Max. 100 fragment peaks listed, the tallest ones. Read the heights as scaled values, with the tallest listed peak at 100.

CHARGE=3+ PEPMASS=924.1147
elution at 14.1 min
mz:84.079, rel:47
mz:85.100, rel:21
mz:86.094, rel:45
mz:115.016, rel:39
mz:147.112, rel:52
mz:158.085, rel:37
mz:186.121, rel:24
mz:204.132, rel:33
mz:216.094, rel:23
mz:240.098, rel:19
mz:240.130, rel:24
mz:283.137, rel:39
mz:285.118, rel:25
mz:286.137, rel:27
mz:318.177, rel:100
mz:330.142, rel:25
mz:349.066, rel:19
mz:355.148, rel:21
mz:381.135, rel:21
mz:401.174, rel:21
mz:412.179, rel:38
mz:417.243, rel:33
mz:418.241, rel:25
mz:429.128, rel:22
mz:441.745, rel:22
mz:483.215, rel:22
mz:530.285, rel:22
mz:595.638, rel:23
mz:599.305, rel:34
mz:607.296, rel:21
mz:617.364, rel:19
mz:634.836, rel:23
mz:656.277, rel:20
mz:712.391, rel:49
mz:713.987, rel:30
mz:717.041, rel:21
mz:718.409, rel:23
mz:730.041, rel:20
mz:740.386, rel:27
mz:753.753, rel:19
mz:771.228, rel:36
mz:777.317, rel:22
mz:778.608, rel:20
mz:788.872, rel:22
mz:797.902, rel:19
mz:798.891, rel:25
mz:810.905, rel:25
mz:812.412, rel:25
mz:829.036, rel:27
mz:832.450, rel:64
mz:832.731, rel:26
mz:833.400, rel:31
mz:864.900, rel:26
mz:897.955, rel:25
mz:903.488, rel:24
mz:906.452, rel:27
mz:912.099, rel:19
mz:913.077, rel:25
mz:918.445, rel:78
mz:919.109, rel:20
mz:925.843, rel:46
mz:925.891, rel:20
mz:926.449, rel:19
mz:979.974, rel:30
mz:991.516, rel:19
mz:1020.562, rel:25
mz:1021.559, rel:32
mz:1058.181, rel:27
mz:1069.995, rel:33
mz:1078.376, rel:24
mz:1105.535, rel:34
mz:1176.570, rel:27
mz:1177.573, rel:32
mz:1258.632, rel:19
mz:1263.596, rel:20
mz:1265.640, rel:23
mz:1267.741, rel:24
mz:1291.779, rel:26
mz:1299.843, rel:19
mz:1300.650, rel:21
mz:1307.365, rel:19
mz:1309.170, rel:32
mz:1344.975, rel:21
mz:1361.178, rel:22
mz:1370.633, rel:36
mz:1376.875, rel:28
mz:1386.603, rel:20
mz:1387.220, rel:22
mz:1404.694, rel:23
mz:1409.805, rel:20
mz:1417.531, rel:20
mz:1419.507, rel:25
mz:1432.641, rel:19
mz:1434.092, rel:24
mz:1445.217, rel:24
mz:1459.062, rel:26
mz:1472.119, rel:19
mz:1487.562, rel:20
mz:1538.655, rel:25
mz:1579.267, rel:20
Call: KGDGLQLPAADGAAGSNAADSANTSLVNGK - very high, 99%
Modified residues: none | Molecular formula: C113H188N36O45 | Mass error: -11.1 ppm | Bonds covered: 15 of 29 | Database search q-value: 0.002
Peak assignments: {"84.079": "imm K-NH3", "86.094": "imm L/I", "147.112": "y1", "186.121": "b2", "204.132": "y2", "240.130": "int. PAA", "283.137": "b3-H2O", "286.137": "int. DGL", "318.177": "y3", "412.179": "int. PAADG", "417.243": "y4", "483.215": "int. PAADGA", "599.305": "b6", "617.364": "y6", "712.391": "b7", "718.409": "y7", "788.872": "y17++", "797.902": "b18++", "832.450": "y8", "833.400": "b19++", "903.488": "y9", "918.445": "prec-NH3+++", "1105.535": "y11", "1176.570": "y12", "1177.573": "b26++", "1265.640": "b14"}

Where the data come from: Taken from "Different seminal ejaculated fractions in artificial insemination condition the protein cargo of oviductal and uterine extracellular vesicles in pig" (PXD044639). In terms of species, the sample is from Sus scrofa domesticus. Sample details: strain: Large White x Landrace crossbred sows; time: day 6 after onset of estrus or insemination; method: Agilent 6550 Q-TOF, reversed-phase C18, positive ESI, auto MS/MS. Protein cleavage by trypsin. Fragmentation used: CID.